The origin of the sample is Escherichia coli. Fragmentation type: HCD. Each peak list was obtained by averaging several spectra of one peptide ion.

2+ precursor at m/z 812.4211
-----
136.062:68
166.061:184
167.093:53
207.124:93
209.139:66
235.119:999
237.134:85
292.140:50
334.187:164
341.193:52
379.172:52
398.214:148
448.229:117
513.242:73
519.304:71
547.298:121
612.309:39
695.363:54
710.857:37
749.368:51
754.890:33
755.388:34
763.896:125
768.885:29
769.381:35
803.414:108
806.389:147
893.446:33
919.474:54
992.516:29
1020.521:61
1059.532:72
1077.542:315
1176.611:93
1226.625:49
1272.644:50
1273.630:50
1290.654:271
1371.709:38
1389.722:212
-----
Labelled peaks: y3+ (398.21); y4+ (513.24); y5+ (612.31); y6+ (749.37); y7+ (806.39); y8+ (919.47); y9+ (1020.52); y10+ (1077.54); y11+ (1176.61); y12+ (1290.65); y13+ (1389.72); y13++ (695.36); y14++ (763.90); b2+ (235.12); b3+ (334.19); b4+ (448.23); b5+ (547.30); b12+ (1226.63); b13++ (710.86); y10-H2O+ (1059.53); y12-H2O+ (1272.64); y12-NH3+ (1273.63); y13-H2O+ (1371.71); y14-H2O++ (754.89); a2+ (207.12); a5+ (519.30); precursor-H2O++ (803.41); internal-HV-CO (209.14); internal-HV (237.13); y14-H2O++ M+1 (755.39)
Best candidate: PHVNVGTIGHVDH[Carbamidomethyl]GK
Chance of being right: 95%
Molecular formula: C70H110N24O21 | Calculated mass: 1622.8277 Da | Share of listed intensity explained: 87% | Bond coverage: 13 of 14